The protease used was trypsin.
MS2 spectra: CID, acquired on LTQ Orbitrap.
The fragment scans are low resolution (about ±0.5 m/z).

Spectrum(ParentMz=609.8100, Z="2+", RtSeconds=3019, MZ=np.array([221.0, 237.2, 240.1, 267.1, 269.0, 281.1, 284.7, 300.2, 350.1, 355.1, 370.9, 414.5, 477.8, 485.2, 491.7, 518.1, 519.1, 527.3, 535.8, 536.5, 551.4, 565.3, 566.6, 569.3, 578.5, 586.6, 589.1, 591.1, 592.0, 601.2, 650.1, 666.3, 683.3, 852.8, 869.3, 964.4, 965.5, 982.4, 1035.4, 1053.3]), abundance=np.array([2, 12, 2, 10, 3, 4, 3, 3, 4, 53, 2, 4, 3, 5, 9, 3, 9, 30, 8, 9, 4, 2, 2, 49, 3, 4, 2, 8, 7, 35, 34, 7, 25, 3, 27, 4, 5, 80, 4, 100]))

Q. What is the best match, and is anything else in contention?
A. [Gln->pyro-Glu]-QKTDINWIAF (firm, 99%)

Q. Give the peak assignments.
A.
- b9+, 1053.3
- b8+, 982.4
- b5+, 569.3
- prec-H2O++, 601.2
- y5+, 650.1
- b9++, 527.3
- b7+, 869.3
- b6+, 683.3
- y2+, 237.2
- y4+, 536.5
- b8++, 491.7
- b6-NH3+, 666.3
- b8-NH3+, 965.5
- b8-H2O+, 964.4
- b9-H2O+, 1035.4
- b5-H2O+, 551.4
- y3+, 350.1
- b2+, 240.1

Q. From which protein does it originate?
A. Clostridial hydrophobic W (FXB42_06730, A0A5D0WQQ7, Acetobacterium wieringae), residues 312 to 321.

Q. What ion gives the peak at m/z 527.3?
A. The ion at m/z 527.3 is b9++, corresponding to the first 9 residues (QKTDINWIA), charge 2+.

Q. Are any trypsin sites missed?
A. The peptide has 1, after K2.